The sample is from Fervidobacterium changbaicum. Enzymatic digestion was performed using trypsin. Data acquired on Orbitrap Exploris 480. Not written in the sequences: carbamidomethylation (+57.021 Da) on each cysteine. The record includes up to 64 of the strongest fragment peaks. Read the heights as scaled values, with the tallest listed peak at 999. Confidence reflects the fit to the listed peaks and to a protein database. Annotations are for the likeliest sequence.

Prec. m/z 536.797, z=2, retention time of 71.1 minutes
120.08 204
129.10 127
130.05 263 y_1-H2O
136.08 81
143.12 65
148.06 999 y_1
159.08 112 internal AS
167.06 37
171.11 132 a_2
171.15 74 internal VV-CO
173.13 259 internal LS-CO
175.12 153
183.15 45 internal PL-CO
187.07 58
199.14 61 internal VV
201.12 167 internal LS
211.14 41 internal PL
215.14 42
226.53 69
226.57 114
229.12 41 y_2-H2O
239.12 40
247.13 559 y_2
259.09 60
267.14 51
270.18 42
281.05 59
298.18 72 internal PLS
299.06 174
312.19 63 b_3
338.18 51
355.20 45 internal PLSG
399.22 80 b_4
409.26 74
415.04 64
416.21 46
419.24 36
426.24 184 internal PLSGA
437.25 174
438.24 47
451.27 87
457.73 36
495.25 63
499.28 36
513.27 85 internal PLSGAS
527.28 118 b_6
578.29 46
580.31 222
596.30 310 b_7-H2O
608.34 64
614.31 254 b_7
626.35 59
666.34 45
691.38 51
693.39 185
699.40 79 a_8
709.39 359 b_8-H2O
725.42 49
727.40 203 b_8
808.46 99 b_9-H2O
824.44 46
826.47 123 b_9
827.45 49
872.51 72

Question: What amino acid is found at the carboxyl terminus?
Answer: Glutamate, i.e. E.

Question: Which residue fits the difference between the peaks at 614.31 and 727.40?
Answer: The two peaks differ by 113.09; this matches leucine or isoleucine (L/I), residue mass 113.08.

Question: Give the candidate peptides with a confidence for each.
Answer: TPLSGASIVVE [99%]

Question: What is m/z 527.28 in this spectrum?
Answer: mz=527.28; ion=b_6; description=the first 6 residues (TPLSGA), charge 1+

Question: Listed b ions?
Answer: b3, b4, b6, b7, b8 and b9.

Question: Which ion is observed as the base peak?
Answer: At m/z 148.06 the ion is y_1, which denotes the last residue (E), charge 1+.

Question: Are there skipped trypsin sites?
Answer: None were missed.